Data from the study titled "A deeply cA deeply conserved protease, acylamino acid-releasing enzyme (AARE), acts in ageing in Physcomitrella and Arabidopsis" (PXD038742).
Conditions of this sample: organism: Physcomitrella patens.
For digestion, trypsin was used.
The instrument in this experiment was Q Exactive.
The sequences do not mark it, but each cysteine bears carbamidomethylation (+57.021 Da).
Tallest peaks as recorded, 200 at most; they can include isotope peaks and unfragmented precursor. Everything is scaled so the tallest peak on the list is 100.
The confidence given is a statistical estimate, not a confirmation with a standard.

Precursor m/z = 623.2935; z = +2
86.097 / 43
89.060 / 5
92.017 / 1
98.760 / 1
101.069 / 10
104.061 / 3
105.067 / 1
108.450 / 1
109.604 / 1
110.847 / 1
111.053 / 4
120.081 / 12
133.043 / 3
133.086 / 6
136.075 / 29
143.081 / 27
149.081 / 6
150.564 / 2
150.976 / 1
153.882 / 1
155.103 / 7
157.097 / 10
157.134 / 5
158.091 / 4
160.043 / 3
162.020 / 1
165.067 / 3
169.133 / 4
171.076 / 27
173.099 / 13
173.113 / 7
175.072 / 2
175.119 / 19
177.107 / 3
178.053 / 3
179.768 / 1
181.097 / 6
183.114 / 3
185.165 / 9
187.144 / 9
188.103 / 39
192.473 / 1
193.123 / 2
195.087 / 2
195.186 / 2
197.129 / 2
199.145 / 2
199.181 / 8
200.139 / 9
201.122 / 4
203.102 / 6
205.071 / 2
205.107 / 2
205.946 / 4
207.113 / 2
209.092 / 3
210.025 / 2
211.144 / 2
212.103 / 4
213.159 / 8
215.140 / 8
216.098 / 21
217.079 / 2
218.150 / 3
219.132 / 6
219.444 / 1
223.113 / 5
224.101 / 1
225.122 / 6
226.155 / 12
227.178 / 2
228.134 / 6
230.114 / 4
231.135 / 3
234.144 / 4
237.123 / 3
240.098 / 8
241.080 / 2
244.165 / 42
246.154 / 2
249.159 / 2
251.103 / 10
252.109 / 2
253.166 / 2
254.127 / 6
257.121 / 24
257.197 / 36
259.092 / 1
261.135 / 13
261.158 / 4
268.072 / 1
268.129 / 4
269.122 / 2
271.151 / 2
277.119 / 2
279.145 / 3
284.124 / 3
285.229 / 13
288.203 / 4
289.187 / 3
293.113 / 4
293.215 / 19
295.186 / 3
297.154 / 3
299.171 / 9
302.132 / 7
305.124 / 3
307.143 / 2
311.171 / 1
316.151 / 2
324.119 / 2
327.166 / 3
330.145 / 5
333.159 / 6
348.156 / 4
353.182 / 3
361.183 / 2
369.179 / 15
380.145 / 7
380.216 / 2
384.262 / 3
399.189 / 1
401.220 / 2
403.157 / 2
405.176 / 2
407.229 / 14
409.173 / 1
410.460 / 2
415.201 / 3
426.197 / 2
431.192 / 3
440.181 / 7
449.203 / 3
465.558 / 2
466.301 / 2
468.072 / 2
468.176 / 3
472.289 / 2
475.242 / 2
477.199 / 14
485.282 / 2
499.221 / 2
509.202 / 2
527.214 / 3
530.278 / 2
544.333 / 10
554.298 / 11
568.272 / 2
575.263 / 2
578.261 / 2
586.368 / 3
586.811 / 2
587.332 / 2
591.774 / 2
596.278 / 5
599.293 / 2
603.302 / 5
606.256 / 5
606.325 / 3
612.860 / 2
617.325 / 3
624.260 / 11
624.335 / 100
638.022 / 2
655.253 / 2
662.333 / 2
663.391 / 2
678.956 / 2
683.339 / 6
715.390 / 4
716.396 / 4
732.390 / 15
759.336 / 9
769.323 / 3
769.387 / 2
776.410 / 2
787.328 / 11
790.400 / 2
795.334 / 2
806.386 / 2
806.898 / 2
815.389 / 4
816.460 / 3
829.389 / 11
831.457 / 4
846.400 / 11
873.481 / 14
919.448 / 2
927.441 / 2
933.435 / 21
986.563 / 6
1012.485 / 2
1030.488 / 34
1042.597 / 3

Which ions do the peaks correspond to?
120.081 -> imm(F), 136.075 -> imm(Y), 188.103 -> a2, 216.098 -> b2, 226.155 -> y2-H2O, 244.165 -> y2, 330.145 -> internal PSY-H2O, 348.156 -> internal PSY, 380.145 -> internal SYE, 407.229 -> y3, 440.181 -> internal YEF, 449.203 -> internal TPSY, 477.199 -> internal PSYE, 527.214 -> internal SYEF, 554.298 -> y4, 683.339 -> y5, 787.328 -> internal PSYEFY, 846.400 -> y6, 933.435 -> y7, 1012.485 -> y8-H2O, 1030.488 -> y8

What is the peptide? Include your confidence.
NTPSYEFYPK [0.99]
Probably co-isolated: VSDLPEGANWR/2 at m/z 622.30, with 175.119 -> y1, 302.132 -> b3, 475.242 -> y3, 603.302 -> y5, 829.389 -> y7